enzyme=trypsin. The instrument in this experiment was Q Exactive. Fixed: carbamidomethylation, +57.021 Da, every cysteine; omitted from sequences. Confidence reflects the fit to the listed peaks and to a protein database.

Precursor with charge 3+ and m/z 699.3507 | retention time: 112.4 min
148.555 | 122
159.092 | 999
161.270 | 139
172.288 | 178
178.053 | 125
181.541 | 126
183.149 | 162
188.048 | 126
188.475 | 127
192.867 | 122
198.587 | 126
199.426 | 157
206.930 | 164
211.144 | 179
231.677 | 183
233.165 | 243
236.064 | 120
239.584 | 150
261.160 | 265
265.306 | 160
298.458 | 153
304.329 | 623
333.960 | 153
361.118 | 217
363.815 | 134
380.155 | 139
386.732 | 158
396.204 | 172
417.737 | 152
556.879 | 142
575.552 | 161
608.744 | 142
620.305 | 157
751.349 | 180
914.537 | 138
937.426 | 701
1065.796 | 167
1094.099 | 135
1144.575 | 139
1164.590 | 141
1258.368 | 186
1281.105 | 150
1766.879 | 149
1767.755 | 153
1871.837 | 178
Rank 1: FLLAVQDQMLWMNDMLK
How sure: 90%
PTMs: none; Monoisotopic mass: 2095.0305 Da; Precursor mass error: -0.1 ppm; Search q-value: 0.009; Observed mass: 2095.030 Da; Residues the ladder does not order: F1-L2, L3-L10, N13-K17
Peak identities:
imm. W	159.092
a2	233.165
b2	261.160
int MND	361.118
y5	620.305
y6	751.349
y7	937.426